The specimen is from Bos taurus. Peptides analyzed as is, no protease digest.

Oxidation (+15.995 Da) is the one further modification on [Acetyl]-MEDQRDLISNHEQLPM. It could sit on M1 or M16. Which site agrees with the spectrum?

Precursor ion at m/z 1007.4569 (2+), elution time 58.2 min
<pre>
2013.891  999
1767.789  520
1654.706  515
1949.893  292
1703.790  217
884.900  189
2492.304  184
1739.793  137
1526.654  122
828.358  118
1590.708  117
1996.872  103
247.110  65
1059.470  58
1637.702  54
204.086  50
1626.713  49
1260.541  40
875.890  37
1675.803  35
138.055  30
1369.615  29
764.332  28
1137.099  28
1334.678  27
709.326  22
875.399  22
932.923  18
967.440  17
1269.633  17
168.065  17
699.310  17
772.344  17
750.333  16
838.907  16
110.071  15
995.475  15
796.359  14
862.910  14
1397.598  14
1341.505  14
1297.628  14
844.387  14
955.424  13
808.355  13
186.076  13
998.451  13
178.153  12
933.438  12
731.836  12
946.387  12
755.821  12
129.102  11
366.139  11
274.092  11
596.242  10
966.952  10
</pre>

Compatible with b12 at 1526.654, b13 at 1654.706 and b14 at 1767.789: M1. Not compatible: M16. The modified site is M1, giving [Acetyl]-M[Oxidation]EDQRDLISNHEQLPM.

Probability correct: 0.99
Annotation: 247.110 (y2), 955.424 (y8), 946.387 (b7), 1059.470 (b8), 1260.541 (b10), 1397.598 (b11), 699.310 (b11(2+)), 1526.654 (b12), 1654.706 (b13), 1767.789 (b14), 932.923 (b15(2+)), 995.475 (b8-CH4SO), 1590.708 (b13-CH4SO), 1703.790 (b14-CH4SO), 875.399 (b14-H2O(2+)), 875.890 (b14-NH3(2+)), 1369.615 (a11), 1626.713 (a13), 1739.793 (a14), 998.451 (precursor-H2O(2+)), 2013.891 (precursor), 110.071 (H immonium)